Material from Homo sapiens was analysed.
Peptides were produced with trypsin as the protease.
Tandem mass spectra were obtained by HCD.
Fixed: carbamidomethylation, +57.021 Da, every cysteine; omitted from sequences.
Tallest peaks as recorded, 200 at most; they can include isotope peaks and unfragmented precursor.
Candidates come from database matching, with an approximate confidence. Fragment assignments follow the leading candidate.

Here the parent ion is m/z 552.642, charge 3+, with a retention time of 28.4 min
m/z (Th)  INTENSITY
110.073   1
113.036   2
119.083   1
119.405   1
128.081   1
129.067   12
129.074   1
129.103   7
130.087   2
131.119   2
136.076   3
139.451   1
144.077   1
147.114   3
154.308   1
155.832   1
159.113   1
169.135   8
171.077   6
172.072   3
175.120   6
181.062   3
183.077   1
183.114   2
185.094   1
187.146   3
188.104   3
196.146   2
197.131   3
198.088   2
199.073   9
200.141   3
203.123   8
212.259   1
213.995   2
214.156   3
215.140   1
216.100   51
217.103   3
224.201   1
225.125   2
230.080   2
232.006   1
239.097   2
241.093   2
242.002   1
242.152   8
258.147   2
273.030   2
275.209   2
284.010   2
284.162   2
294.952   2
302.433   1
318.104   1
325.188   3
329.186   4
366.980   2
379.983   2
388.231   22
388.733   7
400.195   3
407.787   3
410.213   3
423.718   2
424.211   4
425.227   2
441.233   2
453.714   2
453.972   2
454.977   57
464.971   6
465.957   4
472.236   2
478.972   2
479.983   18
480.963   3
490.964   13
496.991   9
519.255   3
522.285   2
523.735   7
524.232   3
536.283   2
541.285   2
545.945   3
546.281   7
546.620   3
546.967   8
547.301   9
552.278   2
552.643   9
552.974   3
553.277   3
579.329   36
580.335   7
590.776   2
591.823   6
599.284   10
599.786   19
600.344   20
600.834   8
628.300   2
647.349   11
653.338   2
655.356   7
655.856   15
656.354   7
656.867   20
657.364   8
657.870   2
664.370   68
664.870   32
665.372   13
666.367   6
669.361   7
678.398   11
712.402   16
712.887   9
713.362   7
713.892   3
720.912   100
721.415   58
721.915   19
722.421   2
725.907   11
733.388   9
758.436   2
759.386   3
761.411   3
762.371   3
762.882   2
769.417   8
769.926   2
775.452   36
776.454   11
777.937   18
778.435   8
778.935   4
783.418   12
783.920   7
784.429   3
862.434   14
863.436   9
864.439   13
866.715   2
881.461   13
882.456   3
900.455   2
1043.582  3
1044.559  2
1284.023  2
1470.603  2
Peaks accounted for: 129.103 = y1-H2O; 130.087 = y1-NH3; 147.114 = y1; 169.135 = internal PV-CO; 188.104 = a2; 197.131 = internal PV; 198.088 = b2-H2O; 199.073 = b2-NH3; 214.156 = internal IQ-CO; 216.100 = b2; 217.103 = b2 isotope; 242.152 = internal IQ; 258.147 = y2-H2O; 329.186 = b3; 388.231 = y6²⁺; 388.733 = y6²⁺ isotope; 425.227 = internal RGPN; 441.233 = b8²⁺; 522.285 = y9²⁺; 546.967 = precursor-NH3³⁺; 547.301 = precursor-NH3³⁺ isotope; 552.643 = precursor³⁺; 552.974 = precursor³⁺ isotope; 579.329 = y4; 580.335 = y4 isotope; 591.823 = y10-NH3²⁺; 600.344 = y10²⁺; 653.338 = b6-NH3; 655.356 = y11-H2O²⁺; 655.856 = y11-NH3²⁺; 656.354 = y11-NH3²⁺ isotope; 664.370 = y11²⁺; 664.870 = y11²⁺ isotope; 665.372 = y11²⁺ 2nd isotope; 678.398 = y5; 712.402 = y12-NH3²⁺; 720.912 = y12²⁺; 721.415 = y12²⁺ isotope; 721.915 = y12²⁺ 2nd isotope; 722.421 = y12²⁺ 3rd isotope; 758.436 = y6-NH3; 769.417 = y13-NH3²⁺; 775.452 = y6; 776.454 = y6 isotope; 777.937 = y13²⁺; 778.435 = y13²⁺ isotope; 778.935 = y13²⁺ 2nd isotope; 864.439 = b8-NH3; 881.461 = b8; 1043.582 = y9
Leading candidate: TNIQRGPNPVFREK (very high)
Elemental formula: C72H118N24O21
Theoretical neutral mass: 1654.8903 Da
Matched intensity: 60%
Cleavages seen: 9 of 13
Protein match: Synaptotagmin-16 (SYT16, Q17RD7)
Residues: 404-417
Species: Homo sapiens
Neutral mass: 1654.904 Da